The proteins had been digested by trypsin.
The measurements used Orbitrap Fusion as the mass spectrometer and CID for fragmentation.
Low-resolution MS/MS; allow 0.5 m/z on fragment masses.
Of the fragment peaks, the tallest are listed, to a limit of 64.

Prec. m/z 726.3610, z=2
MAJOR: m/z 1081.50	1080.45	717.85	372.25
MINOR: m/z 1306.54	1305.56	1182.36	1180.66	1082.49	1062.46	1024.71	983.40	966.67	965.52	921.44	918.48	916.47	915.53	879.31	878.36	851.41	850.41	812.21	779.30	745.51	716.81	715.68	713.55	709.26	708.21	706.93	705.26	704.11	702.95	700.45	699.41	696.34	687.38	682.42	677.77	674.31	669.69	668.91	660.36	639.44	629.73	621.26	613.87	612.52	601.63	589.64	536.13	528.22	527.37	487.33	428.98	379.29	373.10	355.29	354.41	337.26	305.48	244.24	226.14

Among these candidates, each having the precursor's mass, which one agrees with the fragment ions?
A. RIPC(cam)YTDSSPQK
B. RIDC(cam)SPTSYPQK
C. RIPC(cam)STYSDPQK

C
b and y ions matched to peaks: 6 for A, 5 for B and 11 for C.

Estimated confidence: confident, 99%
Marked peaks:
372.25 → y3
373.10 → y3 M+1
487.33 → y4
527.37 → b4
687.38 → a6
850.41 → a7
878.36 → b7
879.31 → b7 M+1
965.52 → b8
966.67 → b8 M+1
1062.46 → b9-H2O
1080.45 → b9
1081.50 → b9 M+1
1305.56 → b11
1306.54 → b11 M+1